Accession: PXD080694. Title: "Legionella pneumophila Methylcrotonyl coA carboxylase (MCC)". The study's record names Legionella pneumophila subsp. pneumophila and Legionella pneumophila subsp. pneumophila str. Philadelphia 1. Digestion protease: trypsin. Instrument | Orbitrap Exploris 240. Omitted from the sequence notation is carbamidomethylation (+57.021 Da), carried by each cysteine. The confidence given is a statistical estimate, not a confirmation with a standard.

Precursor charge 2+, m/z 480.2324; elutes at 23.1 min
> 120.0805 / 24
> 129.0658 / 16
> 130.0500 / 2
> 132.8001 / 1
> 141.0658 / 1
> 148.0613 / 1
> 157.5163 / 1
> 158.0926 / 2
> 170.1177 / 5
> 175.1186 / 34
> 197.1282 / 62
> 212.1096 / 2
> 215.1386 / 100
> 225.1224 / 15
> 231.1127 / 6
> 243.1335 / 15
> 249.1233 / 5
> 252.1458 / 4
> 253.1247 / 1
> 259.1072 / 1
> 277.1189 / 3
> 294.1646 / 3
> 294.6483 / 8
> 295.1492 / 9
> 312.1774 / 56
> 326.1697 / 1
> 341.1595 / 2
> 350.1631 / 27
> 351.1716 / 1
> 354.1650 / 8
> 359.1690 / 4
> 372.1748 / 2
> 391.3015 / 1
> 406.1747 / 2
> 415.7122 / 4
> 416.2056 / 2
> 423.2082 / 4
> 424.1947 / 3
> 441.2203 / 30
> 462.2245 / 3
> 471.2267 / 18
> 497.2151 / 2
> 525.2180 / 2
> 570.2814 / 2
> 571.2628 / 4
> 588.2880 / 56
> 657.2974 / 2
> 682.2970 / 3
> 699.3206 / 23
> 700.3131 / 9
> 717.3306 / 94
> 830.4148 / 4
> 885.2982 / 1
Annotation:
mz,ion
175.1186,y1 +R
312.1774,y2 +H
441.2203,y3 +E
588.2880,y4 +F
294.6483,y4 2+
717.3306,y5 +E
359.1690,y5 2+
830.4148,y6 +I
415.7122,y6 2+
243.1335,b2 +EI
372.1748,b3 +E
158.0926,y1-NH3
294.1646,y2-H2O
295.1492,y2-NH3
423.2082,y3-H2O
424.1947,y3-NH3
570.2814,y4-H2O
571.2628,y4-NH3
699.3206,y5-H2O
350.1631,y5-H2O 2+
225.1224,b2-H2O
354.1650,b3-H2O
215.1386,a2
471.2267,prec-H2O 2+
249.1233,int EF-CO
259.1072,int EF-H2O
277.1189,int EF
120.0805,immonium F
Candidate: EIEFEHR
Assignment confidence: 0.99
Molecular formula: C42H62N12O14
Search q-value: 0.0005
Source protein: Chaperonin GroEL (groEL, Q5ZXP3)
Organism: Legionella pneumophila
Residues the ladder does not order: none